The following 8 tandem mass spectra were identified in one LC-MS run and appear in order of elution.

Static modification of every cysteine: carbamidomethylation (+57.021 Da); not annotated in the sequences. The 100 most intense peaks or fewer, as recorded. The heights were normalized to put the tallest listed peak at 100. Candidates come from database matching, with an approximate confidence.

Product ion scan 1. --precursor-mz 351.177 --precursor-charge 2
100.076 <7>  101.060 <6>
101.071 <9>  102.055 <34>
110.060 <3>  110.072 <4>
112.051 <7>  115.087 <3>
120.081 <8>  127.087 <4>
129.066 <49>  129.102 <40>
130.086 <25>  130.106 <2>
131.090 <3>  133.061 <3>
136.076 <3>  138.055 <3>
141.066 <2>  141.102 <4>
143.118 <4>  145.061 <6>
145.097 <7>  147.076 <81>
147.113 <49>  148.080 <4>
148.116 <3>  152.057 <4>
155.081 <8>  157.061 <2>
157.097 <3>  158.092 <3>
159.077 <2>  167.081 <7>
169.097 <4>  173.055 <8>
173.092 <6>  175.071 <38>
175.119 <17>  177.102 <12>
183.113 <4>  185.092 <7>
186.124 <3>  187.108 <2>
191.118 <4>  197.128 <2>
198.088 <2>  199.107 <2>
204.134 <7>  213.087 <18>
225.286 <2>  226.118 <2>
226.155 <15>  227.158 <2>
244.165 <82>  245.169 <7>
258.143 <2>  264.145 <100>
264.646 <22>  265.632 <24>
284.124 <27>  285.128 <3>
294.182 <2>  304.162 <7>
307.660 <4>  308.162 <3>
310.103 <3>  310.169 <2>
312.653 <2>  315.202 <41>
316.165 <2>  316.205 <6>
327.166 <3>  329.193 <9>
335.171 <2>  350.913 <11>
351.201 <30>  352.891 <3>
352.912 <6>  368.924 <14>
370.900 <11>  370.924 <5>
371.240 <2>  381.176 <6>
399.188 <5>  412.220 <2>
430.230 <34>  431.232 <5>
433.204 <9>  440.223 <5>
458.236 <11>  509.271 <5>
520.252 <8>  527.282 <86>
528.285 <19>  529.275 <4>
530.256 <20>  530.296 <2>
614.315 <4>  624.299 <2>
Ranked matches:
1. SSPDAPK [secure]
Neutral mass: 700.339 Da
Matched peaks:
mz,ion
264.15,y5++
527.28,y5
244.17,y2
147.08,a2
147.11,y1
315.20,y3
129.10,y1-H2O
175.07,b2
430.23,y4
284.12,internal-PDA
130.09,y1-NH3
264.65,y5++ isotope
528.29,y5 isotope
213.09,internal-PD
226.16,y2-H2O
185.09,internal-SP
167.08,internal-SP-H2O
245.17,y2 isotope
316.21,y3 isotope
381.18,internal-PDAP
509.27,y5-H2O
431.23,y4 isotope
141.10,internal-AP-CO
307.66,y6++
148.08,a2 isotope
169.10,internal-AP
614.32,y6
148.12,y1 isotope
157.10,internal-SP-CO
308.16,y6++ isotope
285.13,internal-PDA isotope
131.09,y1-NH3 isotope
130.11,y1-H2O isotope
412.22,y4-H2O
157.06,b2-H2O
227.16,y2-H2O isotope

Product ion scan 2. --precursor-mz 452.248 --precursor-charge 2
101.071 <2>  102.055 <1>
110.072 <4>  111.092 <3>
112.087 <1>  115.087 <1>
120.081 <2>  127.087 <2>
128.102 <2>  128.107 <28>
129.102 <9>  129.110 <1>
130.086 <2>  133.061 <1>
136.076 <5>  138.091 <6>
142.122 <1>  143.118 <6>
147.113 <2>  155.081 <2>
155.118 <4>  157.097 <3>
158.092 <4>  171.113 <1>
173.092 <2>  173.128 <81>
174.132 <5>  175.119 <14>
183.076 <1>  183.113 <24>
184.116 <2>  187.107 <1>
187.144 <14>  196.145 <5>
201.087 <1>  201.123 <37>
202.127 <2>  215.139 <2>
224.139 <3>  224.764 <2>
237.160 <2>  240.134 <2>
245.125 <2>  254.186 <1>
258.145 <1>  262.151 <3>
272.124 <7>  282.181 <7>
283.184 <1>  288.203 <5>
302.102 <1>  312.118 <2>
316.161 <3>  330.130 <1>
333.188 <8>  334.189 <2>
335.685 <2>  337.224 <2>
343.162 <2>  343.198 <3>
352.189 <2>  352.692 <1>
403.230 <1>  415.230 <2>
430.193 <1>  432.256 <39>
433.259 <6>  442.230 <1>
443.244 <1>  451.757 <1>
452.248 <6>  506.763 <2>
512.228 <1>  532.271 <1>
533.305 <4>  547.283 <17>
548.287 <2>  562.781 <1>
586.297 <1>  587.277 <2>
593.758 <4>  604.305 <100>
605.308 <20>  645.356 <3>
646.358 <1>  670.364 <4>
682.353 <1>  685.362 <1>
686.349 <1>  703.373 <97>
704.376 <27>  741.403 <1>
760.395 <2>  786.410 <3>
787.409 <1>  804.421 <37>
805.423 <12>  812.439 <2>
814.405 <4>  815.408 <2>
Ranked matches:
1. VTVGDVASR [secure]
Neutral mass: 902.481 Da
Matched peaks:
mz,ion
604.31,y6
703.37,y7
173.13,a2
432.26,y4
804.42,y8
201.12,b2
704.38,y7 isotope
183.11,b2-H2O
605.31,y6 isotope
547.28,y5
175.12,y1
805.42,y8 isotope
129.10,internal-VG-CO
333.19,y3
282.18,b3-H2O
272.12,internal-VGD
143.12,internal-VA-CO
452.25,parent++
433.26,y4 isotope
174.13,a2 isotope
158.09,y1-NH3
316.16,y3-NH3
262.15,y2
157.10,internal-VG
786.41,y8-H2O
245.13,y2-NH3
343.16,internal-GDVA
548.29,y5 isotope
202.13,b2 isotope
184.12,b2-H2O isotope
240.13,internal-TVG-H2O
352.19,y7++
587.28,y6-NH3
334.19,y3 isotope
415.23,y4-NH3
686.35,y7-NH3
258.15,internal-TVG
787.41,y8-H2O isotope
586.30,y6-H2O
443.24,parent-H2O++
685.36,y7-H2O
352.69,y7++ isotope
283.18,b3-H2O isotope
171.11,internal-VA
112.09,Imm-R-NH3

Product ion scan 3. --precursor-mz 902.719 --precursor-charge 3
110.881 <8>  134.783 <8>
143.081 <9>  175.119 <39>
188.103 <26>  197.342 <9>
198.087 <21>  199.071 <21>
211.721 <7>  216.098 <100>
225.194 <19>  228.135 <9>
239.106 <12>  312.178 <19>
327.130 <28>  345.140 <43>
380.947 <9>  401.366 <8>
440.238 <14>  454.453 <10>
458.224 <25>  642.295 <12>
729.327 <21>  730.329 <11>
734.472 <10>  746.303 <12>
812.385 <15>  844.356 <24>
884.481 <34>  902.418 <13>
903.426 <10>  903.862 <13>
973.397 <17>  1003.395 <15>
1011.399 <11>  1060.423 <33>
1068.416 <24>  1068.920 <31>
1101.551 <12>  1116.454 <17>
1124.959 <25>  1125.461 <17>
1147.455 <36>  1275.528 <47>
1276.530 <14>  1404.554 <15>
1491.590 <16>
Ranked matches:
1. NTELLNNTAEDSEGASSEDSSDQHR [secure]
Neutral mass: 2705.135 Da
Matched peaks:
mz,ion
216.10,b2
1275.53,y12
345.14,b3
175.12,y1
1147.46,y10
1060.42,y9
1068.92,y20++ isotope
327.13,b3-H2O
188.10,a2
458.22,b4
1124.96,y21++
1068.42,y20++
844.36,y7
729.33,y6
198.09,b2-H2O
199.07,b2-NH3
312.18,y2
973.40,y8
1116.45,y21-NH3++
1125.46,y21++ isotope
1491.59,y14
1404.55,y13
440.24,y3
1276.53,y12 isotope
746.30,y14++
642.30,y5
730.33,y6 isotope
1011.40,y19++
228.14,internal-LN

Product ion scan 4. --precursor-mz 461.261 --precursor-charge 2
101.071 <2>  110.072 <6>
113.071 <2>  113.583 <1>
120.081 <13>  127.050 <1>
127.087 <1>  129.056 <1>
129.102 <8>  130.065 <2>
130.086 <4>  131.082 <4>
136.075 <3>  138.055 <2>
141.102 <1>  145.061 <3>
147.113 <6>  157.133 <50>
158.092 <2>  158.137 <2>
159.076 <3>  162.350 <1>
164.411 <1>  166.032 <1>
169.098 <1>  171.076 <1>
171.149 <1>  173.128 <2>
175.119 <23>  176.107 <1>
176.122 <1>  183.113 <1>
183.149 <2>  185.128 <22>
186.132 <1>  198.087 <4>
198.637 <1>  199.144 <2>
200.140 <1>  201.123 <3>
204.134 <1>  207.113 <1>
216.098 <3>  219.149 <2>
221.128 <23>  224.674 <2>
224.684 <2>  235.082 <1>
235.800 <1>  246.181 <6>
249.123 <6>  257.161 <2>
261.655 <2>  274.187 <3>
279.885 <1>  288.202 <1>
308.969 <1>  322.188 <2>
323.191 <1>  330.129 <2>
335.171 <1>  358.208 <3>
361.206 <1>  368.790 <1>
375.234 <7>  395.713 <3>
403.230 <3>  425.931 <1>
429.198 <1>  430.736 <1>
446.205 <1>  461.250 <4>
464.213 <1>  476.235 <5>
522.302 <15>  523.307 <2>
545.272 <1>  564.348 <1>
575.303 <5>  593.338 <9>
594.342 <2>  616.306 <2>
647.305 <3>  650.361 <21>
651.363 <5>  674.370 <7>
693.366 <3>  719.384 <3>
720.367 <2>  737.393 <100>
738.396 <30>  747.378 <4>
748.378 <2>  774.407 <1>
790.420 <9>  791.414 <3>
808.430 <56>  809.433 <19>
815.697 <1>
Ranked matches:
1. IASGAFTVR [secure]
Neutral mass: 920.507 Da
Matched peaks:
mz,ion
737.39,y7
808.43,y8
157.13,a2
738.40,y7 isotope
221.13,internal-FT-CO
175.12,y1
185.13,b2
650.36,y6
809.43,y8 isotope
522.30,y4
120.08,Imm-F
593.34,y5
790.42,y8-H2O
375.23,y3
249.12,internal-FT
651.36,y6 isotope
131.08,internal-AS-CO
198.09,internal-ASG-H2O
395.71,y8-H2O++
159.08,internal-AS
216.10,internal-ASG
274.19,y2
719.38,y7-H2O
201.12,internal-TV
358.21,y3-NH3
145.06,internal-SG
158.14,a2 isotope
173.13,internal-TV-CO
261.66,y4++
257.16,y2-NH3
523.31,y4 isotope
158.09,y1-NH3
720.37,y7-NH3
594.34,y5 isotope
183.11,internal-TV-H2O
186.13,b2 isotope
127.05,internal-SG-H2O
176.12,y1 isotope

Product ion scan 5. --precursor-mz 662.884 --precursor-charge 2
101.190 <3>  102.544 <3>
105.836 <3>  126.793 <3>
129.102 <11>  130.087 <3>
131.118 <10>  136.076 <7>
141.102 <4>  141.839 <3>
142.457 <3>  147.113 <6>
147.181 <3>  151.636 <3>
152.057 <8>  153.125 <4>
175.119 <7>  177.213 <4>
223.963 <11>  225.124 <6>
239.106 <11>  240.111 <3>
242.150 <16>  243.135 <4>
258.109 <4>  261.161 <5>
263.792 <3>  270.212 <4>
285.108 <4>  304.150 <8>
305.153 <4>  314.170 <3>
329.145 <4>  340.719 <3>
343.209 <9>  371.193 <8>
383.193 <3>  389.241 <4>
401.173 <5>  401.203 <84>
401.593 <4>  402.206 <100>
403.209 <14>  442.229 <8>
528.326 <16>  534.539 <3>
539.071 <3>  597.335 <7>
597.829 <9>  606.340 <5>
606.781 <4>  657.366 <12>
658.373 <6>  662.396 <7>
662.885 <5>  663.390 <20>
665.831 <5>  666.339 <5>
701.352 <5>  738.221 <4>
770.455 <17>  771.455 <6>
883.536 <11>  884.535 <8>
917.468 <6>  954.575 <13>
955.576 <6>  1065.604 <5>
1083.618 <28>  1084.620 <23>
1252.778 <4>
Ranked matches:
1. IQEALLEGKPAR [secure]
Neutral mass: 1323.753 Da
Matched peaks:
mz,ion
1083.62,y10
1084.62,y10 isotope
770.46,y7
242.15,b2
528.33,y5
954.58,y9
657.37,y6
883.54,y8
343.21,y3
597.83,y11-NH3++
371.19,b3
884.54,y8 isotope
442.23,b4
175.12,y1
597.34,y11-H2O++
225.12,b2-NH3
771.46,y7 isotope
955.58,y9 isotope
658.37,y6 isotope
662.89,parent++
606.34,y11++
1065.60,y10-H2O
329.15,internal-QEA
314.17,internal-EAL

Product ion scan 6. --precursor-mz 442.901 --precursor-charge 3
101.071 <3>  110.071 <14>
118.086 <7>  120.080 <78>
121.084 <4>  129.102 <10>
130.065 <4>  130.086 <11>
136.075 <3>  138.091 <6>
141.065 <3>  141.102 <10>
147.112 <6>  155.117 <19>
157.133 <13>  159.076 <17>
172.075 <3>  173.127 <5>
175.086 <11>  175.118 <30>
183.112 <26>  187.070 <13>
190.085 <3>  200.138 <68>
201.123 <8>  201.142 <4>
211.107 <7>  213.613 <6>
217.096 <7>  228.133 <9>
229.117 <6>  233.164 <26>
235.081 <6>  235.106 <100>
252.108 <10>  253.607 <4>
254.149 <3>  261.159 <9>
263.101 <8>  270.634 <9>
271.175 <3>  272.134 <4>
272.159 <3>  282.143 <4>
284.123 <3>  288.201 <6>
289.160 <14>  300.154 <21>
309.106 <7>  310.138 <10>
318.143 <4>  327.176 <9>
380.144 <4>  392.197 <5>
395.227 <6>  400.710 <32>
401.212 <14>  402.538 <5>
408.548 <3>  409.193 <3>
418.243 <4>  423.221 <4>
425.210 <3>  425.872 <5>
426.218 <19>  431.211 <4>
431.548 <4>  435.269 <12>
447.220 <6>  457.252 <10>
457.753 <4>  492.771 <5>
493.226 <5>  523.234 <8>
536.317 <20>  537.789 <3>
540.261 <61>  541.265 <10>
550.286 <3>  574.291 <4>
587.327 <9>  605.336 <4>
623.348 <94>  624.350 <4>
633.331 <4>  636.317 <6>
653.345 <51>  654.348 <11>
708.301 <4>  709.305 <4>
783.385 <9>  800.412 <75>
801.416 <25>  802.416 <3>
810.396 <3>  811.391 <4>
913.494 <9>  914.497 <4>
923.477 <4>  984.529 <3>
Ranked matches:
1. NLDAIFINHNR [secure]
Neutral mass: 1325.681 Da
Matched peaks:
mz,ion
120.08,Imm-F
800.41,y6
200.14,a2
540.26,y4
653.35,y5
400.71,y6++
175.12,y1
233.16,internal-IF-CO
801.42,y6 isotope
300.15,internal-LDA
426.22,y3
159.08,internal-DA-CO
110.07,Imm-H
289.16,y2
401.21,y6++ isotope
187.07,internal-DA
654.35,y5 isotope
541.27,y4 isotope
252.11,internal-NH
457.25,y7++
228.13,b2
327.18,y5++
783.39,y6-NH3
913.49,y7
270.63,y4++
261.16,internal-IF
523.23,y4-NH3
201.12,internal-LD-CO
211.11,b2-NH3
447.22,internal-DAIF
636.32,y5-NH3
213.61,y3++
229.12,internal-LD
492.77,y8++
392.20,y6-NH3++
121.08,Imm-F isotope
914.50,y7 isotope
201.14,a2 isotope
457.75,y7++ isotope
272.13,y2-NH3
802.42,y6 2nd isotope
984.53,y8
409.19,y3-NH3
550.29,y9++

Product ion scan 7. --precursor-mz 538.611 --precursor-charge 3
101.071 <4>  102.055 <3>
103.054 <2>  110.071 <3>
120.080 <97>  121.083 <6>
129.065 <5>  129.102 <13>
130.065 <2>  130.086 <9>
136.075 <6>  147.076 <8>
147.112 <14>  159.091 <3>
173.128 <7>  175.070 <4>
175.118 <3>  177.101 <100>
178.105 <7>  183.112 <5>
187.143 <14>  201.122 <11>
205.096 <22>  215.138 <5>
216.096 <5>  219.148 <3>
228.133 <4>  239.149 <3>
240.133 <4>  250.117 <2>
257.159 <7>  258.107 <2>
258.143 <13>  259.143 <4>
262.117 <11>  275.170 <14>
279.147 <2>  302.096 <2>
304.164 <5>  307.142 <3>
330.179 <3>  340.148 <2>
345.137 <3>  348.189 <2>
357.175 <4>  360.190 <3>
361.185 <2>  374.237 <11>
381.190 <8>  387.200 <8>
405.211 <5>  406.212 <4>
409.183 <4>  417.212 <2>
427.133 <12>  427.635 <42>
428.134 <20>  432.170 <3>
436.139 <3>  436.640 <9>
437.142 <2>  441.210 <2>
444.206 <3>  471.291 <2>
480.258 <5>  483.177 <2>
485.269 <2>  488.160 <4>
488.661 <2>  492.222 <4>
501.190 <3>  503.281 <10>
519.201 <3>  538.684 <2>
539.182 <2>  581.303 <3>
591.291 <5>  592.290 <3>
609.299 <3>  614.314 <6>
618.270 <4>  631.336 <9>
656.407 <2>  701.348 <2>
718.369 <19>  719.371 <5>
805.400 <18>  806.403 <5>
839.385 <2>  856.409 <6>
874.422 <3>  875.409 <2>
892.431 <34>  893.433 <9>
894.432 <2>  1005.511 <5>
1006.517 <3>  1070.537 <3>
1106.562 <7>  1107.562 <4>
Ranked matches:
1. GFGFVTLSSSQEVQK [secure]
Neutral mass: 1612.811 Da
Matched peaks:
mz,ion
177.10,a2
120.08,Imm-F
892.43,y8
205.10,b2
718.37,y6
805.40,y7
187.14,internal-TL-CO
275.17,y2
147.11,y1
129.10,y1-H2O
258.14,y2-NH3
201.12,internal-VT
374.24,y3
262.12,b3
503.28,y4
631.34,y5
130.09,y1-NH3
893.43,y8 isotope
381.19,a4
147.08,internal-SS-CO
1106.56,y10
178.11,a2 isotope
173.13,internal-VT-CO
257.16,y2-H2O
121.08,Imm-F isotope
614.31,y5-NH3
1005.51,y9
183.11,internal-VT-H2O
215.14,internal-TL
591.29,b6-H2O
216.10,internal-SQ
719.37,y6 isotope
806.40,y7 isotope
405.21,internal-GFVT
304.16,internal-GFV
175.07,internal-SS
228.13,internal-VQ
101.07,Imm-Q
357.18,internal-QEV
409.18,b4
1107.56,y10 isotope
102.06,Imm-E
609.30,b6
874.42,y8-H2O
345.14,internal-SQE
330.18,internal-FVT-H2O
432.17,internal-SSQE
592.29,b6-H2O isotope
444.21,internal-SQEV
1006.52,y9 isotope
581.30,a6
894.43,y8 2nd isotope
875.41,y8-NH3
258.11,internal-QE
485.27,y4-H2O
348.19,internal-FVT
701.35,y6-NH3

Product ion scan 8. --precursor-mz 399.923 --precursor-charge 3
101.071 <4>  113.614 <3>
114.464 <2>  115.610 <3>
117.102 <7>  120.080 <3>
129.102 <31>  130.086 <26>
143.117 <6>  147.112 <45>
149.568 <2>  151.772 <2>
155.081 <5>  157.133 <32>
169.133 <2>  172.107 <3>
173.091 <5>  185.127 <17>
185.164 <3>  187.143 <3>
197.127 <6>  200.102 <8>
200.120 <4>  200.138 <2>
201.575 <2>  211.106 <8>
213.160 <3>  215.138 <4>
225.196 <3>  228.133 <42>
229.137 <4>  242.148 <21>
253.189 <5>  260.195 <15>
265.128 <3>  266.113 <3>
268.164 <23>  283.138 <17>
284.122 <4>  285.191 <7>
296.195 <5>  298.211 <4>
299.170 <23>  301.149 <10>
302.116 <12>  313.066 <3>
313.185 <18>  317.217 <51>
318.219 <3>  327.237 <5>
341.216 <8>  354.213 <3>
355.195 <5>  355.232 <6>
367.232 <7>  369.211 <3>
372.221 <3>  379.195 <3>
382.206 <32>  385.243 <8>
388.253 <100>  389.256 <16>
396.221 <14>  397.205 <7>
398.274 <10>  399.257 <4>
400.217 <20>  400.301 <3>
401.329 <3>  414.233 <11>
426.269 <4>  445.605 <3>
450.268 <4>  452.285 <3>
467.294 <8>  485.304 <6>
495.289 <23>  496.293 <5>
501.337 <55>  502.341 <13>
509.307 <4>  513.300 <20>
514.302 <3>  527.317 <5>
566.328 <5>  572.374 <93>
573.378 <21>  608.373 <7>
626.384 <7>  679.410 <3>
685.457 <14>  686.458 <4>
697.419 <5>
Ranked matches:
1. VQATLLALAGLK [secure]
Neutral mass: 1196.747 Da
Matched peaks:
mz,ion
388.25,y4
572.37,y6
501.34,y5
317.22,y3
147.11,y1
228.13,b2
382.21,b4-H2O
157.13,internal-LA-CO
129.10,y1-H2O
130.09,y1-NH3
495.29,b5-H2O
299.17,b3
573.38,y6 isotope
242.15,internal-LAG
513.30,b5
313.19,internal-ALAG
185.13,internal-LA
283.14,internal-QAT-H2O
389.26,y4 isotope
260.20,y2
685.46,y7
502.34,y5 isotope
414.23,internal-QATL
301.15,internal-QAT
211.11,b2-NH3
200.10,internal-QA
608.37,b6-H2O
626.38,b6
355.23,internal-LAGL
197.13,internal-TL-H2O
485.30,a5
155.08,internal-AT-H2O
173.09,internal-AT
496.29,b5-H2O isotope
697.42,b7
686.46,y7 isotope
298.21,internal-LLA
215.14,internal-TL
101.07,Imm-Q
399.26,internal-ATLL
229.14,b2 isotope
187.14,internal-TL-CO
318.22,y3 isotope
679.41,b7-H2O
514.30,b5 isotope
172.11,internal-QA-CO
200.14,a2

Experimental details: The study asks how loss of mitochondrial tRNA and ribosomal protein genes has reshaped the mitochondrial translation machinery, by comparing proteomes of purified mitochondria, purified chloroplasts and total leaf tissue across flowering plants with different mitochondrial gene content. Two biological replicates were taken per species and sample type. This subset holds the Arabidopsis thaliana purified chloroplast replicates. Experimental condition: organism: Arabidopsis thaliana; strain: Col-0; material: purified chloroplasts from rosette leaves; time: about 9 weeks after sowing; medium: potting mix, short day (10 h light); extract: PreOmics iST lysis, S-trap tryptic digest. The digestion used trypsin. Precursors were fragmented using HCD; instrument: Q Exactive HF.